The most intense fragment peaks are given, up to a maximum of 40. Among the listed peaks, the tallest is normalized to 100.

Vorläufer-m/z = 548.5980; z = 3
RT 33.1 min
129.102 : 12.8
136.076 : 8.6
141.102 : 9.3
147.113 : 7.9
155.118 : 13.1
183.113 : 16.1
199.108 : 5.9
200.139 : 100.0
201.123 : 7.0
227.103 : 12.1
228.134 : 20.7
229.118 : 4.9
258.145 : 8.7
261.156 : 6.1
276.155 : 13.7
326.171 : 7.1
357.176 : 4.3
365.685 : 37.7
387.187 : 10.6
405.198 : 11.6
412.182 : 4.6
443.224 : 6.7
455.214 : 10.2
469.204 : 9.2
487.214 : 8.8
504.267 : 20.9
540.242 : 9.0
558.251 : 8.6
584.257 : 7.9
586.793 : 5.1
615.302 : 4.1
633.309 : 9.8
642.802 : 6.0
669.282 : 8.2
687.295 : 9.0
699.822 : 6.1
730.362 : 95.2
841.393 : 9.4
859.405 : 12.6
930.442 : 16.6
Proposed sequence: NIEDK[GG]AEPEVEEK (confidence 99%)
Elemental formula: C68H110N18O29
Calculated mass: 1642.7686 Da
Intensity explained: 85%
Bonds covered: 11 of 12
Source protein: Protein LSM14 homolog car-1 (car-1, Q9XW17)
Residues: 211-223
Species: Caenorhabditis elegans
Neutral mass: 1642.772 Da
Peaks accounted for:
129.10  y1-H2O
147.11  y1
199.11  EP-CO internal
200.14  a2
201.12  EV-CO internal
227.10  EP internal
228.13  b2
229.12  EV internal
258.15  y2-H2O
276.16  y2
326.17  PEV internal
357.18  b3
365.69  y6²⁺
387.19  y3-H2O
405.20  y3
443.22  K[GG]AE internal
455.21  EPEV internal
469.20  EDK[GG]-H2O internal
487.21  EDK[GG] internal
504.27  y4
558.25  EDK[GG]A internal
584.26  PEVEE internal
586.79  y9²⁺
615.30  y5-H2O
633.31  y5
699.82  y11-H2O²⁺
730.36  y6
841.39  y7-H2O
859.41  y7
930.44  y8

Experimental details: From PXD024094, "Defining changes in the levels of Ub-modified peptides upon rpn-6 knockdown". Species of origin: Caenorhabditis elegans. Study of how proteasome loss changes ubiquitinated peptides in young adult Caenorhabditis elegans. Day-5 adult worms were fed control vector RNAi or rpn-6 RNAi, and diGly-modified peptides were enriched and quantified label-free. Cleavage enzyme: trypsin. MS instrument: Q Exactive HF | fragmentation: HCD.